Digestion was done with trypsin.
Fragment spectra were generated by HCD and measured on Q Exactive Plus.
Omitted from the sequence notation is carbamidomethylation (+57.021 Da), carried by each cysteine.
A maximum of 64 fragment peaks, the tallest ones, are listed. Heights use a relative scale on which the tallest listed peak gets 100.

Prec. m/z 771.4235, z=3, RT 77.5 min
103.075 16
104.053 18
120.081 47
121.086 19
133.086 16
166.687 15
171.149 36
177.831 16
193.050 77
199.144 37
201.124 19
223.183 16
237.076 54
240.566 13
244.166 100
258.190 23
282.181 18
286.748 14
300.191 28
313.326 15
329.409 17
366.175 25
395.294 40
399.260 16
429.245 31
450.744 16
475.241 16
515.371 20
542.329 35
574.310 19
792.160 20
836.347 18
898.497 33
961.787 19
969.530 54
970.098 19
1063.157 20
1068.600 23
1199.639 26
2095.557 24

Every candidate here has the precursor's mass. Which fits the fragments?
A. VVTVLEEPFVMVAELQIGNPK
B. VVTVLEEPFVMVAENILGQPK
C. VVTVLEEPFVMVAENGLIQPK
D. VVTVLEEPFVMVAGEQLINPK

B.

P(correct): 0.99
Fragment annotation: 244.166 is y2, 429.245 is y4, 542.329 is y5, 898.497 is y8, 969.530 is y9, 1068.600 is y10, 1199.639 is y11, 199.144 is b2, 300.191 is b3, 399.260 is b4, 282.181 is b3-H2O, 171.149 is a2, 201.124 is VT internal, 104.053 is immonium M, 120.081 is immonium F